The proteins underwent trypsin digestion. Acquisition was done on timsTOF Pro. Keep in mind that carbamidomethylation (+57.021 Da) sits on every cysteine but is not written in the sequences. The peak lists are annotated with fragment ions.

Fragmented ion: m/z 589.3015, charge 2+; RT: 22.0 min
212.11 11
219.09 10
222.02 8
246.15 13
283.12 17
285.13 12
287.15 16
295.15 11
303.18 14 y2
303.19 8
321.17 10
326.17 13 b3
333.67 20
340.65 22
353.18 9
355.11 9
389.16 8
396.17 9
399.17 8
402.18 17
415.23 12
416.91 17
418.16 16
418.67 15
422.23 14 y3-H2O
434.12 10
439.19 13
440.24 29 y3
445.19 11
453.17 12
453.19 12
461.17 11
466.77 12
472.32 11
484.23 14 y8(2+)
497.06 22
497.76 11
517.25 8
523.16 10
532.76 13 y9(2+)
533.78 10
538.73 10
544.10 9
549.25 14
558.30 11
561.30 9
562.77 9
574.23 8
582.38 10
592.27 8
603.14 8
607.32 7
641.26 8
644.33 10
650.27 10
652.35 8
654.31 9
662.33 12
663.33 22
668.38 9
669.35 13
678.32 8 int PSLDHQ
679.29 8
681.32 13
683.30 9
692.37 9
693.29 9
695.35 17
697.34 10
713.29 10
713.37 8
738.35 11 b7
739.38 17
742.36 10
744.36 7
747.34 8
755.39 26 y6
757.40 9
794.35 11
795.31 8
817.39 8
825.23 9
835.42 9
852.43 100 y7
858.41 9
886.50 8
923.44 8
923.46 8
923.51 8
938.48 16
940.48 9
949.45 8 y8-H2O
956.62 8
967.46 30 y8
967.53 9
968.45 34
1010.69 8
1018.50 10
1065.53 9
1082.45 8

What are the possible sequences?
LPDPSLDHQR (high)

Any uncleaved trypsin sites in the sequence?
There are none.

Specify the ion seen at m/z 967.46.
Assignment for m/z 967.46: y8, i.e. the last 8 residues (DPSLDHQR), charge 1+.

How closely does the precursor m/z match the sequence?
The computed m/z is 589.3016; the error is therefore -0.2 ppm.

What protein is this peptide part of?
ZP domain-containing protein (LOC116061107, A0A8C9Z7A5, Sander lucioperca), residues 959 to 968.